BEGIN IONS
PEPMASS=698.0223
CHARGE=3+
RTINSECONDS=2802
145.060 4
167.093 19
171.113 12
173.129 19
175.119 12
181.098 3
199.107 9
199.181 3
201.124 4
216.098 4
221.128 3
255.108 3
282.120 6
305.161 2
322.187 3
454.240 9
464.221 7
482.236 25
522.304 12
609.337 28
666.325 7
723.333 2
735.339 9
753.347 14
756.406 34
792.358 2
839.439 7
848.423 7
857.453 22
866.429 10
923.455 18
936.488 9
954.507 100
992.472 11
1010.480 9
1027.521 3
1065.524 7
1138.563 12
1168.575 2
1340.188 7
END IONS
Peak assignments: 145.060 -> GS internal | 171.113 -> LG internal | 173.129 -> a2 | 175.119 -> y1 | 181.098 -> PT-18 internal | 199.107 -> PT internal | 201.124 -> b2 | 216.098 -> SQ internal | 282.120 -> SH[Carbamidomethyl] internal | 305.161 -> y2-17 | 322.187 -> y2 | 454.240 -> a4 | 464.221 -> b4-18 | 482.236 -> b4 | 522.304 -> y4 | 609.337 -> y5 | 666.325 -> b6 | 735.339 -> b7-18 | 753.347 -> b7 | 756.406 -> y6 | 839.439 -> y7-18 | 848.423 -> b8-18 | 857.453 -> y7 | 866.429 -> b8 | 923.455 -> b9 | 936.488 -> y8-18 | 954.507 -> y8 | 992.472 -> b10-18
Peptide: SLSH[Carbamidomethyl]PSSLGSQPTFSSLFR
How sure: 0.55
Other contenders: [Carbamidomethyl]-SLSHPSSLGSQPTFSSLFR (0.15); something unlisted (0.30)
The doubt is over which residue is modified.

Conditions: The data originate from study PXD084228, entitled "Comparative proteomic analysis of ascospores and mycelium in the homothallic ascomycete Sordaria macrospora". Species sampled: Sordaria macrospora. Recorded for this sample: genotype: wild type; medium: SWG medium. For digestion, trypsin was used. Which instrument and fragmentation? Q Exactive HF and HCD.